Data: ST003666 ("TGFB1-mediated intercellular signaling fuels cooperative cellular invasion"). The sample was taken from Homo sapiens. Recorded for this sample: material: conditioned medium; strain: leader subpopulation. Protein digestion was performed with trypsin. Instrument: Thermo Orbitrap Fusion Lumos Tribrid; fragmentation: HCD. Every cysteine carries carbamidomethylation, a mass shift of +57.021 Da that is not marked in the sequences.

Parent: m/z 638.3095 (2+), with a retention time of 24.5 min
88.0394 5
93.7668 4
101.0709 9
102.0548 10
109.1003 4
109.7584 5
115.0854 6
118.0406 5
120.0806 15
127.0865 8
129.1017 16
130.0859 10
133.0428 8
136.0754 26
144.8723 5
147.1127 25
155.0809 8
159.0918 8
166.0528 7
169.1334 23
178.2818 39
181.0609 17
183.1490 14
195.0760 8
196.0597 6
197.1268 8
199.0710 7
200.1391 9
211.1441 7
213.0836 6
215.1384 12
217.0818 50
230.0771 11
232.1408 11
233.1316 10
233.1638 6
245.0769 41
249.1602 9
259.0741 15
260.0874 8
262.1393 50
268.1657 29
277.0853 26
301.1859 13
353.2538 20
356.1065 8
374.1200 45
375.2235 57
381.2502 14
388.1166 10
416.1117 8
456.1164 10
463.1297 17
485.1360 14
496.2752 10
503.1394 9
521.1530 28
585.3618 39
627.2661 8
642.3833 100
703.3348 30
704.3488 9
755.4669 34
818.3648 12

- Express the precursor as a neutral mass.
  1274.604 Da = 2 × (m/z − 1.00728).

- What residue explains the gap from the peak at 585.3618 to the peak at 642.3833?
  The gap comes to 57.0215. The residue that fits is glycine (G), residue mass 57.0215.

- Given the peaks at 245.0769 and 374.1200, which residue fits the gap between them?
  Observed difference: 129.0431. Matching residue: glutamate (E). Residue mass: 129.0426.

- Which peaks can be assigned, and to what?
  147.1127: y1
262.1393: y2
375.2235: y3
585.3618: y5
642.3833: y6
755.4669: y7
245.0769: b2
374.1200: b3
521.1530: b4
129.1017: y1-H2O
130.0859: y1-NH3
356.1065: b3-H2O
503.1394: b4-H2O
627.2661: b6-CH4SO
88.0394: a1
217.0818: a2
127.0865: internal GP-CO
155.0809: internal GP
183.1490: internal PI-CO
211.1441: internal PI
259.0741: internal EM[Oxidation]-H2O
268.1657: internal IGP
277.0853: internal EM[Oxidation]
381.2502: internal IGPI
102.0548: imm(E)

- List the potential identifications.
  DEEM[Oxidation]IGPIIDK (0.99)

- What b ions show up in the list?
  b2, b3 and b4.

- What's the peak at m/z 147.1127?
  The peak at m/z 147.1127 is the ion y1, which here means the last residue (K), charge 1+.